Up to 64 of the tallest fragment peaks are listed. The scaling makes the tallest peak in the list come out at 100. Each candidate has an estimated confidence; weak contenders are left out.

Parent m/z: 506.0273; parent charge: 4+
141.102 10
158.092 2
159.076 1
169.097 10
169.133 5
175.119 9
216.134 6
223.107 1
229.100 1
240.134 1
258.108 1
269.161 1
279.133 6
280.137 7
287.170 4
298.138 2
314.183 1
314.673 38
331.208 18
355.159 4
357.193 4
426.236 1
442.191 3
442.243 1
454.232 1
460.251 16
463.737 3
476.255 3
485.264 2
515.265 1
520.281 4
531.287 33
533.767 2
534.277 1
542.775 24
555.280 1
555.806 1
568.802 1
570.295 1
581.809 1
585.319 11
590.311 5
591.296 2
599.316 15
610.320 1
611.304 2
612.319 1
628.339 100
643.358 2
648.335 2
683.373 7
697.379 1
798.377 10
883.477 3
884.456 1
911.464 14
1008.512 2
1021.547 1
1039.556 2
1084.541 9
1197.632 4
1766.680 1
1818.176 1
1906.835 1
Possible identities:
#1 ASKPMKPAASDLPVPAEGVR [99%]
Modifications: none; Theoretical neutral mass: 2020.0775 Da; Mass error: +1.3 ppm; Bond coverage: 12 of 19; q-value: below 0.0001; Protein: Caldesmon 1 (Cald1, E9QA15); Protein positions: 666-685; Organism: Mus musculus; Measured neutral mass: 2020.080 Da; Stretches of unproven order: A1-S2, P4-M5, P7-S10, P13-V14, G18-V19
Peak assignments:
141.102 10 internal PA-CO
158.092 2 y1-NH3
159.076 1 b2
169.097 10 internal PA
169.133 5 ?
175.119 9 y1
216.134 6 internal SK
223.107 1 ?
229.100 1 internal PM
240.134 1 internal PAA
258.108 1 internal AEG
269.161 1 b3-H2O
279.133 6 ?
280.137 7 ?
287.170 4 b3
298.138 2 internal PAE
314.183 1 y3-NH3
314.673 38 y6²⁺
331.208 18 y3
355.159 4 internal PAEG
357.193 4 internal KPM
426.236 1 ?
442.191 3 internal PAASD
442.243 1 y4-H2O
454.232 1 internal PAEGV
460.251 16 y4
463.737 3 ?
476.255 3 b10-H2O²⁺
485.264 2 b10²⁺
515.265 1 b5
520.281 4 ?
531.287 33 y5
533.767 2 b11-H2O²⁺
534.277 1 ?
542.775 24 b11²⁺
555.280 1 ?
555.806 1 ?
568.802 1 ?
570.295 1 ?
581.809 1 ?
585.319 11 ?
590.311 5 b12-H2O²⁺
591.296 2 ?
599.316 15 b12²⁺
610.320 1 ?
611.304 2 ?
612.319 1 ?
628.339 100 y6
643.358 2 b6
648.335 2 ?
683.373 7 ?
697.379 1 b14²⁺
798.377 10 ?
883.477 3 ?
884.456 1 ?
911.464 14 ?
1008.512 2 ?
1021.547 1 ?
1039.556 2 ?
1084.541 9 b11
1197.632 4 b12
1766.680 1 ?
1818.176 1 ?
1906.835 1 ?

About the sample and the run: The sample was prepared from Mus musculus. Sample details: strain: Pkd1 flox/flox; Pax8rtTA; TetOCre; material: primary kidney cell culture; extract: anti-Anks3 immunoprecipitate, 75 kDa gel band. Peptides were generated by digestion with trypsin. Instrument = Q Exactive Plus.